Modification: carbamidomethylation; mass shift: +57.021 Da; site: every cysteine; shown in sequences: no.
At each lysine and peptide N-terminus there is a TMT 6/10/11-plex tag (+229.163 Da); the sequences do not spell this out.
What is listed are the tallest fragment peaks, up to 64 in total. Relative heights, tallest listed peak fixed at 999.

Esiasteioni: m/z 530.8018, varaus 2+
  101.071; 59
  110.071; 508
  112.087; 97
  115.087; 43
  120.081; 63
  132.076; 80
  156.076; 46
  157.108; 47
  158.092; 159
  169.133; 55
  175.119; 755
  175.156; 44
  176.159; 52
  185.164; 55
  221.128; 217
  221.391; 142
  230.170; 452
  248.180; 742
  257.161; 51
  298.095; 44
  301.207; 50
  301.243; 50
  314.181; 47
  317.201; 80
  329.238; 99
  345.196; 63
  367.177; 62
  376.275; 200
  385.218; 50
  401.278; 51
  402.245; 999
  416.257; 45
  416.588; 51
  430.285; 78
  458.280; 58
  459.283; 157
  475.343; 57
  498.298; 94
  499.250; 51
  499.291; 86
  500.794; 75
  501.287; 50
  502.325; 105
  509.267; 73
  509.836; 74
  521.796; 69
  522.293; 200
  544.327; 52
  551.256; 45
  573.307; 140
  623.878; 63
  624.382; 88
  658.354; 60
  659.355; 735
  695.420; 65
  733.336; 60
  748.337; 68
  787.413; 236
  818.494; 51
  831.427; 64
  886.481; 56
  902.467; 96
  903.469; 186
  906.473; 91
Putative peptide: SINDAGVR
How sure: 98%
Alternatives: -
Precursor error: +1.4 ppm
Matched intensity: 44%
Cleavages seen: 6 of 7
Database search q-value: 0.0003
Protein: histidine kinase (DQK91_00690, A0A6P1ZL03)
Location: 78-85
Taxon: Oceanidesulfovibrio marinus
Neutral mass: 1059.589 Da
Order not shown by the fragments: A5-G6
Fragment ions: R-NH3 immonium (112.087), y1-H2O (157.108), y1-NH3 (158.092), y1 (175.119), whole tag (230.170), y2-NH3 (257.161), y3-NH3 (314.181), b1 (317.201), y4-NH3 (385.218), y4 (402.245), b2 (430.285), precursor-H2O^2+ (521.796), b3 (544.327), b4 (659.355), b6 (787.413), b7 (886.481)

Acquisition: The sample is from Oceanidesulfovibrio marinus. Sample details: run type: fraction series; strain: CS1; material: cells. The protease here was trypsin. Instrument used: Q Exactive Plus. Fragmentation used: HCD.